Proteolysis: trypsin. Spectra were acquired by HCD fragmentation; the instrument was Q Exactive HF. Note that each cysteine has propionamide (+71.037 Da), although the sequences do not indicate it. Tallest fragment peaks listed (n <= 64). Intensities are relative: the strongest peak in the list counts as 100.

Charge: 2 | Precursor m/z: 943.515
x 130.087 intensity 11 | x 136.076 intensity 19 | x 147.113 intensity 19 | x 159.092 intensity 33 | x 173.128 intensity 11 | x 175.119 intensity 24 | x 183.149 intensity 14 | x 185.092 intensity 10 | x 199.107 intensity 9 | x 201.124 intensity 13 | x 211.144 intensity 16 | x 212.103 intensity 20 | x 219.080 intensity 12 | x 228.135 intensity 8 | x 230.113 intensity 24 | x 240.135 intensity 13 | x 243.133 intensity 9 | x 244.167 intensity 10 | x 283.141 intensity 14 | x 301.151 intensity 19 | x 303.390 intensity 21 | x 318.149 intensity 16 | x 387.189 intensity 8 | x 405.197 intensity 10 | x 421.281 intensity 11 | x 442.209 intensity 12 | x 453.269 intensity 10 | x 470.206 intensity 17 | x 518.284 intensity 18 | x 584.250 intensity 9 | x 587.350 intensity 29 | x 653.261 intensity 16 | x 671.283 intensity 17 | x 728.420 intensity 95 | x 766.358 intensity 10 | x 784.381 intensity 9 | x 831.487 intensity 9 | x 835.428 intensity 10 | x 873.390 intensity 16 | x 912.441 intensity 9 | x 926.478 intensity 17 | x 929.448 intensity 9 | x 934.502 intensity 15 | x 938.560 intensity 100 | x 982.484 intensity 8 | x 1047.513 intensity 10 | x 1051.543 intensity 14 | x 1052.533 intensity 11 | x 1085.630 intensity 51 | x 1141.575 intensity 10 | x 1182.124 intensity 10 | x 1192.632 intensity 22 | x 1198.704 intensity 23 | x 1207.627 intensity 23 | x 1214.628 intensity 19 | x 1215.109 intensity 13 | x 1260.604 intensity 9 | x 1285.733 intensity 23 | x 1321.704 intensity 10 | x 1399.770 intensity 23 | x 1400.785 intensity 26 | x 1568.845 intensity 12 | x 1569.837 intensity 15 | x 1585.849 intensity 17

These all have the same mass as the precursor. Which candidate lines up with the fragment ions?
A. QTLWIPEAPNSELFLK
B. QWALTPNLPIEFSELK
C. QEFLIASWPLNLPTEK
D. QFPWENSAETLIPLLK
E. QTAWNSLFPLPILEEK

Choice E, QTAWNSLFPLPILEEK. Matched ions (b and y): 2 for A, 1 for B, 2 for C, 2 for D and 12 for E.

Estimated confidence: secure
Fragment annotation:
130.09 y1-NH3
147.11 y1
159.09 immonium W
173.13 SL-CO internal
183.15 PL-CO internal
201.12 SL internal
211.14 PL internal
212.10 b2-H2O
230.11 b2
243.13 LE internal
283.14 b3-H2O
301.15 b3
387.19 y3-H2O
405.20 y3
421.28 PLPI internal
453.27 PILE internal
470.21 b4-NH3
518.28 y4
584.25 b5-NH3
671.28 b6-NH3
728.42 y6
934.50 p-H2O(2+)
938.56 y8
1085.63 y9
1141.58 b10-NH3
1198.70 y10
1285.73 y11
1399.77 y12
1568.85 y13-NH3
1569.84 y13-NH3+i
1585.85 y13